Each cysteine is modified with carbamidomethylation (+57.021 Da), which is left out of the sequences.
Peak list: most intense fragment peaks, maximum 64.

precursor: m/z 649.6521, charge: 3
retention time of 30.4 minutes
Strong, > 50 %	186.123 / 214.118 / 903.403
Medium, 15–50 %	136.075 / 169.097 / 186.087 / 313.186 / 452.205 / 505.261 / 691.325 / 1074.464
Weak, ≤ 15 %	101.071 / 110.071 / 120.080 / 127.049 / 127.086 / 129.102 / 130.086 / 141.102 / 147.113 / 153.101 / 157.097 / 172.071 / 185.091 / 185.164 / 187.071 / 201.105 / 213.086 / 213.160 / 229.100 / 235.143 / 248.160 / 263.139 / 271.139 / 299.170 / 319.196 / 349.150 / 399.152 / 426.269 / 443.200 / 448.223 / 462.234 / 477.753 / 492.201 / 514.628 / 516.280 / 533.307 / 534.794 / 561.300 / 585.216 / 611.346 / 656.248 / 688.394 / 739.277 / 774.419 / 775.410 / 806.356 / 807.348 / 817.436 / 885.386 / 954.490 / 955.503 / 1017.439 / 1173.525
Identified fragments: [(147.11, "y_1 +K"), (248.16, "y_2 +T"), (319.20, "y_3 +A"), (505.26, "y_5 +GE"), (691.33, "y_7 +GE"), (806.36, "y_8 +D"), (903.40, "y_9 +P"), (452.21, "y_9²⁺"), (1017.44, "y_10 +N"), (1074.46, "y_11 +G"), (1173.53, "y_12 +V"), (214.12, "b_2 +NV"), (313.19, "b_3 +V"), (426.27, "b_4 +L"), (611.35, "b_6 +GQ"), (774.42, "b_7 +Y"), (129.10, "y_1-H2O"), (130.09, "y_1-NH3"), (885.39, "y_9-H2O"), (443.20, "y_9-H2O²⁺"), (186.12, "a_2"), (157.10, "VG internal"), (172.07, "GN internal"), (185.09, "PD-CO internal"), (185.16, "VL-CO internal"), (186.09, "GQ internal"), (187.07, "GE internal"), (213.09, "PD internal"), (213.16, "VL internal"), (235.14, "YV-CO internal"), (263.14, "YV internal"), (271.14, "VGN internal"), (299.17, "LGQ internal"), (349.15, "GQY internal"), (399.15, "PDGE internal"), (462.23, "LGQY internal"), (585.22, "PDGEGE internal"), (101.07, "imm(Q)"), (136.08, "imm(Y)")]
Peptide: NVVLGQYVGNPDGEGEATK
Confidence in the match: almost certain
Alternative assignments: nothing close
Mods: none
Cleavages seen: 14 of 18
Protein: Glucose-6-phosphate 1-dehydrogenase (G6PD, P11413)
Position in protein: 302-320
Precursor neutral mass: 1945.934 Da

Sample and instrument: The sample was prepared from Homo sapiens. MS/MS fragmentation: HCD.